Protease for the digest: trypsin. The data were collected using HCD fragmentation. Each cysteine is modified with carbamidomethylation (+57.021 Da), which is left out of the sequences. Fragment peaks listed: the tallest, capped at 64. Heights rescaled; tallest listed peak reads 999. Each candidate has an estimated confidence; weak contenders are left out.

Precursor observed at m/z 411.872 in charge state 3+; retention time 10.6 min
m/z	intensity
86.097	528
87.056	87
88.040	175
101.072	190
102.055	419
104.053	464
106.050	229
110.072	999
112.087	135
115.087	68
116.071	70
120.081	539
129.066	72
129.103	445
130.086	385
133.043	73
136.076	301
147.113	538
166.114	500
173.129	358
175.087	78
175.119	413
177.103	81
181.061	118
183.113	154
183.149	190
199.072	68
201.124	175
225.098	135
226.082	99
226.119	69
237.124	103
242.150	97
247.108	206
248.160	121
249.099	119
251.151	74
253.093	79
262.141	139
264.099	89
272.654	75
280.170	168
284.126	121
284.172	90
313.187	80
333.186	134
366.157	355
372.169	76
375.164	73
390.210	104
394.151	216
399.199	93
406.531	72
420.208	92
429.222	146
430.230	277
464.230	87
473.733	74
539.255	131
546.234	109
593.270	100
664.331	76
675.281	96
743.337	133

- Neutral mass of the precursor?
  The value is 1232.594 Da, the product of (m/z − 1.00728) and 3.

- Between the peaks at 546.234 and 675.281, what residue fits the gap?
  A residue mass of 129.043, that of glutamate (E), matches the observed gap of 129.047.

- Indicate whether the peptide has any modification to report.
  No, nothing to report.

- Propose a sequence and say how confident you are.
  MREEELDRR (confidence 0.98)

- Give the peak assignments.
  86.10 Imm-L/I; 88.04 Imm-D; 102.06 Imm-E; 104.05 Imm-M; 112.09 Imm-R-NH3; 166.11 y2 2+; 175.12 y1; 280.17 y4 2+; 429.22 y3-NH3; 473.73 y7 2+; 546.23 b4; 675.28 b5

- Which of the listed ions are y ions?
  y1, y2, y4 and y7.